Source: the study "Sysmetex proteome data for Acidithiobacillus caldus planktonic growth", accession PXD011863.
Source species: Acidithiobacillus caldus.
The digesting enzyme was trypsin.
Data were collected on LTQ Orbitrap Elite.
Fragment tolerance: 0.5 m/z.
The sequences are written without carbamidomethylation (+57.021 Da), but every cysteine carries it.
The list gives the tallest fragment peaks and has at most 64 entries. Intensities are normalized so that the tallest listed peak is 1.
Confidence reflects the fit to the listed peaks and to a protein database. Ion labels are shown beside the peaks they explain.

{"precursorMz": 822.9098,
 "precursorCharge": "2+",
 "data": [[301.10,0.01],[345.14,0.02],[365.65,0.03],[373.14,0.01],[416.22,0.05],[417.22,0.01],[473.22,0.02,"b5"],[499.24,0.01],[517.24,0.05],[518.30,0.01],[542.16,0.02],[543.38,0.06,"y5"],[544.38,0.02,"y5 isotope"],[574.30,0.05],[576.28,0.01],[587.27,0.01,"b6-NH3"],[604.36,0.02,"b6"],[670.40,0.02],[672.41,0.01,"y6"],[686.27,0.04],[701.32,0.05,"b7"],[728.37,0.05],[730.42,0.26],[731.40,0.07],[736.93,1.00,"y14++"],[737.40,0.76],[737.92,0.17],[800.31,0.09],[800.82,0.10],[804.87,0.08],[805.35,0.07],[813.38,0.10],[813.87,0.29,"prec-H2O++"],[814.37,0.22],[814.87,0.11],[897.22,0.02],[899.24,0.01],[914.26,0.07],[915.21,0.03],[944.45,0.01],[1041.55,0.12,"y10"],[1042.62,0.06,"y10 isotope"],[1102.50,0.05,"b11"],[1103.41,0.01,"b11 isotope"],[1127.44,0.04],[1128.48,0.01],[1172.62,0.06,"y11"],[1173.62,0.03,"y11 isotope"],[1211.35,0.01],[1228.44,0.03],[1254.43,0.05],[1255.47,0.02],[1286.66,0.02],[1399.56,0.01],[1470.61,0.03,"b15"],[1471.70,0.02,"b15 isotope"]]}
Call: GDGSRMPSANELAIAR - 99%
PTMs: none
Elemental formula: C66H113N23O24S
Calculated monoisotopic mass: 1643.8050 Da
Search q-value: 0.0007
Taxon: Acidithiobacillus caldus
Precursor neutral mass: 1643.805 Da
Residues whose order the peaks leave open: G1-D2, G3-R5, S8-N10, L12-A15